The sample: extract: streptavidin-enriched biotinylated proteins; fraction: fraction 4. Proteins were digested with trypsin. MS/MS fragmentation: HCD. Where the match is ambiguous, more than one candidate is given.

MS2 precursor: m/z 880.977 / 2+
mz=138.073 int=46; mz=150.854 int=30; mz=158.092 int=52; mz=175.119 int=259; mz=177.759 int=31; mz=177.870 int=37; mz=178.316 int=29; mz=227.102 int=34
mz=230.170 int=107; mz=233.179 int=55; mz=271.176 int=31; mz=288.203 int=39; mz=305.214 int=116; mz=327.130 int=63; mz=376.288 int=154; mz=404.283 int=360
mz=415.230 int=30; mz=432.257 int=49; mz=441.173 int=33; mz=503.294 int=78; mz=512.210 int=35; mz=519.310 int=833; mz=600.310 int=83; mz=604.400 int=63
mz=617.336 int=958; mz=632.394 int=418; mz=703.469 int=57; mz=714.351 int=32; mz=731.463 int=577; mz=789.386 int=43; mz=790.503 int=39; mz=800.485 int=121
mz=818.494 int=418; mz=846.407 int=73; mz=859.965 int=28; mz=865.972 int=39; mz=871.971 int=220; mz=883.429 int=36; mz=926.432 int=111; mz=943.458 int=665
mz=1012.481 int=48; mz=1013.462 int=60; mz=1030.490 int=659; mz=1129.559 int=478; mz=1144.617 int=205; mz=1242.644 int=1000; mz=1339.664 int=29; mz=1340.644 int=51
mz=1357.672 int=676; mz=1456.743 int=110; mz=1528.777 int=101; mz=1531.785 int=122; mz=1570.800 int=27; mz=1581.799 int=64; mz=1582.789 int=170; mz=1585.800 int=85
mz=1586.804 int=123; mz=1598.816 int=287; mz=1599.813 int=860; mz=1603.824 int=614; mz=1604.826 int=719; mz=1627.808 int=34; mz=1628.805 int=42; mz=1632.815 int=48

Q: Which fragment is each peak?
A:
175.119 y1
288.203 y2
432.257 y4
503.294 y5
617.336 y6
789.386 y8
846.407 y9
943.458 y10
1030.490 y11
1129.559 y12
1242.644 y13
1357.672 y14
404.283 b1
519.310 b2
632.394 b3
731.463 b4
818.494 b5
1144.617 b9
158.092 y1-NH3
271.176 y2-NH3
415.230 y4-NH3
600.310 y6-NH3
714.351 y7-H2O
926.432 y10-NH3
1012.481 y11-H2O
1013.462 y11-NH3
1339.664 y14-H2O
1340.644 y14-NH3
800.485 b5-H2O
376.288 a1
604.400 a3
703.469 a4
790.503 a5
871.971 precursor-H2O^2
327.130 int(PGGD)
441.173 int(PGGDN)
512.210 int(PGGDNA)
305.214 cleaved tag

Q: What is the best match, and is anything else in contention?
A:
1. (tmtpro)-VDIVSPGGDNAGSLR: 0.99

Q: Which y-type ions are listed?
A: y1, y2, y4, y5, y6, y8, y9, y10, y11, y12, y13 and y14.

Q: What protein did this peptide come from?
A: G protein-regulated inducer of neurite outgrowth 1 (Gprin1, Q3UNH4), residues 178 to 192.